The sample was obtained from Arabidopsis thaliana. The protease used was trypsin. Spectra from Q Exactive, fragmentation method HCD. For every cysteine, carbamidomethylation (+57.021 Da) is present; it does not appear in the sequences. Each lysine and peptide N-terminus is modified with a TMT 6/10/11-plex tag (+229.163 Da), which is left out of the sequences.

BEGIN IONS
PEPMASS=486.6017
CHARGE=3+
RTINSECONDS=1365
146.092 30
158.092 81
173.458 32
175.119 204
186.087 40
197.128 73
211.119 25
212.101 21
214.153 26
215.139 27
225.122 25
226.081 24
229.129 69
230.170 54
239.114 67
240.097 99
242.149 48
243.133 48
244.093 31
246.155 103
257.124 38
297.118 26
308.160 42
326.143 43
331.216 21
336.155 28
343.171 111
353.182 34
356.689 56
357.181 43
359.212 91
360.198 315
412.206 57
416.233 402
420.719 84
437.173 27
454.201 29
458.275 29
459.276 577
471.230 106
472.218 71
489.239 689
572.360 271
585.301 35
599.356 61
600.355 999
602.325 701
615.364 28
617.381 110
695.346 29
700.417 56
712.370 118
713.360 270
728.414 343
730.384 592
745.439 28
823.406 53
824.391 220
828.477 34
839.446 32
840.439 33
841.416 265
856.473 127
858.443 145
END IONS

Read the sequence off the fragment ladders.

The precursor ion at m/z 486.6017 carries charge 3+, so its neutral mass is 1456.783 Da.

y series read C-terminus first; origin at water plus a proton (19.018):
y1 175.119: +156.101 = R
y2 246.155: +71.036 = A
y3 360.198: +114.043 = N
y4 489.239: +129.041 = E
y5 602.325: +113.086 = L/I
y6 730.384: +128.059 = Q
y7 858.443: +128.059 = Q
Subtract the last y ion from the whole peptide (MH+): 599.35 = a gap, not read here

Starting from a proton (1.007), the b series reads from the N-terminus:
b1 359.212: +358.205 = E with the terminal +229.16
b2 416.233: +57.021 = G
b4 600.355: +184.122 = possibly A + L/I
b5 728.414: +128.059 = Q
b6 856.473: +128.059 = Q

So far the sequence reads EG<184.122>QQLENAR, with masses in place of the unread parts. Leu and Ile weigh the same, so both are written L.

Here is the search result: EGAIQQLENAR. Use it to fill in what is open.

AI accounts for the 184.122 gap (calc. 184.121).
The peptide's calculated mass is 1456.784 Da.

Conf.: confident
Explained peaks: 158.09 is y1-NH3 | 175.12 is y1 | 186.09 is internal NA | 214.15 is internal IQ-CO | 215.14 is internal LE-CO | 225.12 is internal LE-H2O | 226.08 is internal EN-H2O | 229.13 is y2-NH3 | 230.17 is whole tag | 242.15 is internal IQ | 243.13 is internal LE | 244.09 is internal EN | 246.16 is y2 | 257.12 is internal QQ | 331.22 is a1 | 343.17 is y3-NH3 | 356.69 is y6-H2O++ | 357.18 is y6-NH3++ | 359.21 is b1 | 360.20 is y3 | 416.23 is b2 | 420.72 is y7-H2O++ | 459.28 is a3 | 471.23 is y4-H2O | 472.22 is y4-NH3 | 489.24 is y4 | 572.36 is a4 | 585.30 is y5-NH3 | 600.36 is b4 | 602.33 is y5 | 700.42 is a5 | 712.37 is y6-H2O | 713.36 is y6-NH3 | 728.41 is b5 | 730.38 is y6 | 828.48 is a6 | 839.45 is b6-NH3 | 841.42 is y7-NH3 | 856.47 is b6 | 858.44 is y7